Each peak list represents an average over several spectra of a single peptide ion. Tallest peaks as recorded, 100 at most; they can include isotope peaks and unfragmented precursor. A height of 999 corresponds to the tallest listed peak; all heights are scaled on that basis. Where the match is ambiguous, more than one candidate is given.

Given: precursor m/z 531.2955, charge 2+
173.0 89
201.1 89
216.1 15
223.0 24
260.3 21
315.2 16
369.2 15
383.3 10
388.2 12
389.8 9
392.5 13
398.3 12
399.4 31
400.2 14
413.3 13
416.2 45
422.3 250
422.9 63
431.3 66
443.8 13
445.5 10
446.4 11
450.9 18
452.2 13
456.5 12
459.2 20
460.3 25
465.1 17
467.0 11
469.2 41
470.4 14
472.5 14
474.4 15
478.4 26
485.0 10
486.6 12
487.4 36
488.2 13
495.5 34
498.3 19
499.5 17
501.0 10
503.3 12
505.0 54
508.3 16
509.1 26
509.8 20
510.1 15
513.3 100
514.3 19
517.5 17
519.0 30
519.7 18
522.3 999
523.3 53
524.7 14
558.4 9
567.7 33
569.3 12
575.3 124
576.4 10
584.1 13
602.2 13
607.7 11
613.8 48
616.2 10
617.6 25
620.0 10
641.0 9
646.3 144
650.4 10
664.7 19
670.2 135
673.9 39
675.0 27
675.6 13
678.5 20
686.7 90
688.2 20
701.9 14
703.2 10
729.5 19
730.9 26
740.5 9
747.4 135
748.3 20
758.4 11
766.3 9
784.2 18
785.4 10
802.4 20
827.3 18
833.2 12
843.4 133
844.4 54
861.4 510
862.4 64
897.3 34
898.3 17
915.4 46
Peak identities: y2 +IK (260.3); y4 +TV (460.3); y5 +D (575.3); y6 +A (646.3); y7 +T (747.4); y8 +N (861.4); y8(2+) (431.3); b2 +SL (201.1); b4 +NT (416.2); b8 (802.4); b9 +I (915.4); y8-H2O (843.4); y8-H2O(2+) (422.3); b5-H2O (469.2); a2 (173.0); precursor-H2O(2+) (522.3); b5-H2O isotope (470.4); y5 isotope (576.4); y7 isotope (748.3); y8 isotope (862.4)
Hits:
1) SLNTADTVIK (99%)
PTMs: none
Elemental formula: C45H80N12O17
Monoisotopic mass: 1060.5764 Da
Backbone bonds with an ion: 7 of 9
Order not shown by the fragments: S1-L2, T7-V8

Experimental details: Organism: Schizosaccharomyces pombe. Method used for fragmentation: CID. MS2 resolution: low (0.5 m/z tolerance).